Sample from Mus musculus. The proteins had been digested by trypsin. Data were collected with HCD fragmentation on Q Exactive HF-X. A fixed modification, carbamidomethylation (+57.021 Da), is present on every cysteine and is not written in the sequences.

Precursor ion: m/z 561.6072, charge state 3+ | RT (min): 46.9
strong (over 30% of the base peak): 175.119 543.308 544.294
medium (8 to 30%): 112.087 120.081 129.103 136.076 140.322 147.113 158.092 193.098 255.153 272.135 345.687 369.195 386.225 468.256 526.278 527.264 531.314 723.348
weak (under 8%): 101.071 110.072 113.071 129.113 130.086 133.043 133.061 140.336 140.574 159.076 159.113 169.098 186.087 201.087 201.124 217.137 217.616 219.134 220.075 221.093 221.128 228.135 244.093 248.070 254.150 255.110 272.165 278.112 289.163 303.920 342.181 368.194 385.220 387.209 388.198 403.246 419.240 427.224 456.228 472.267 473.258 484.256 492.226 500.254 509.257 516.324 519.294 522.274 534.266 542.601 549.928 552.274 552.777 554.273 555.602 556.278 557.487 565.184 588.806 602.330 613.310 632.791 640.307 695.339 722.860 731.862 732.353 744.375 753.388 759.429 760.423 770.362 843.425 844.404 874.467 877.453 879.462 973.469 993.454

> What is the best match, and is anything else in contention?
{"GYGYSRPPDRDFPR": "near certain, 99%"}

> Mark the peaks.
imm. R-NH3 at 112.087 | imm. F at 120.081 | imm. R at 129.113 | imm. Y at 136.076 | y1-NH3 at 158.092 | y1 at 175.119 | a2 at 193.098 | b2 at 221.093 | b3 at 278.112 | y5++ at 345.687 | y3 at 419.240 | y8++ at 500.254 | y4 at 534.266 | y13+++ at 542.601 | parent-H2O+++ at 555.602 | y10-NH3++ at 613.310 | b11++ at 632.791 | y12-H2O++ at 722.860 | y12-NH3++ at 723.348 | y12++ at 731.862 | b9 at 993.454